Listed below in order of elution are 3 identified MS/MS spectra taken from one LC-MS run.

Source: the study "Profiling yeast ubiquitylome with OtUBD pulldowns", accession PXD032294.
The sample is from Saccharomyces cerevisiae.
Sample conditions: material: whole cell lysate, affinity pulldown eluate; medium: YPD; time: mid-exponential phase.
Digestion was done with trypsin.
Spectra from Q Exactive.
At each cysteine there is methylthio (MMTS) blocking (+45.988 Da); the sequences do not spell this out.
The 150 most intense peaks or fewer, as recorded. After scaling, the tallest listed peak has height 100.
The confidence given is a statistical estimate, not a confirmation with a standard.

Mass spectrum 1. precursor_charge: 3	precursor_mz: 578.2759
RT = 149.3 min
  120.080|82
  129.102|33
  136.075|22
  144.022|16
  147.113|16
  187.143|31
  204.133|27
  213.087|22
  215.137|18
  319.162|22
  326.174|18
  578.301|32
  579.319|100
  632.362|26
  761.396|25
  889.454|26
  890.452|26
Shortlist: {"ENYSAM[+15.9949]IFETIVDGK": "very likely, 90%"}
Molecular formula: C76H117N17O27S; Error: +1.9 ppm
Fragment ions:
ion	m/z
y1	147.11
y2	204.13
y3	319.16
y6	632.36
y1-18	129.10
TI-28 internal	187.14
TI internal	215.14
imm F	120.08
imm Y	136.08

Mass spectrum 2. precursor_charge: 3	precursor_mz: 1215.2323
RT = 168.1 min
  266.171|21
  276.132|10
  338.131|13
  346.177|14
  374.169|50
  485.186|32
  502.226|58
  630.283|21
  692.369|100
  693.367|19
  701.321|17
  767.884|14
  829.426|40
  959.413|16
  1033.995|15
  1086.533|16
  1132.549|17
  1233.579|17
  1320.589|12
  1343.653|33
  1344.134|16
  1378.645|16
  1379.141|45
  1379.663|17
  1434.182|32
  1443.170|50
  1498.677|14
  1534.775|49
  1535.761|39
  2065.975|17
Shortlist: {"[+42.0106]-SEPEFQQAYEEVVSSLEDSTLFEQHPEYRK": "very likely, 90%"}
Molecular formula: C161H235N39O58; Error: +3.1 ppm
Fragment ions:
ion	m/z
y5	692.37
y6	829.43
y8	1086.53
y9	1233.58
y12	1534.78
y12^2	767.88
y17	2065.98
y19^2	1132.55
y23^2	1378.65
b4	485.19
b8	959.41
y24-17^2	1434.18
b3-18	338.13
FQ internal	276.13
PEF internal	374.17
PEFQ internal	502.23
PEFQQ internal	630.28
PEFQQA internal	701.32
y5 iso1	693.37
y23^2 iso1	1379.14

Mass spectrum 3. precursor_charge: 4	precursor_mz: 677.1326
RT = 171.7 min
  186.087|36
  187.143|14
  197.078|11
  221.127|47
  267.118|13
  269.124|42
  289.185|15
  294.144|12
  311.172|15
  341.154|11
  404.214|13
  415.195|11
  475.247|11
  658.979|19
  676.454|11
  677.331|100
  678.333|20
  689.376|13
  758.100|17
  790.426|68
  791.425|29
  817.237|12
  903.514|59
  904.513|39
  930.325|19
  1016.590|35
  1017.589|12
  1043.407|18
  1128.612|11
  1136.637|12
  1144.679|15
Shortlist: {"NATFPGVQMKFVLQKLLTTIADAAK": "very likely, 90%"}
Molecular formula: C124H205N31O34S; Error: +1.0 ppm
Fragment ions:
ion	m/z
y3	289.19
y4	404.21
y5	475.25
y7	689.38
y8	790.43
y9	903.51
y10	1016.59
y11	1144.68
y21^2	1136.64
y21^3	758.10
b2	186.09
b3-18	269.12
y8 iso1	791.43
y9 iso1	904.51
y10 iso1	1017.59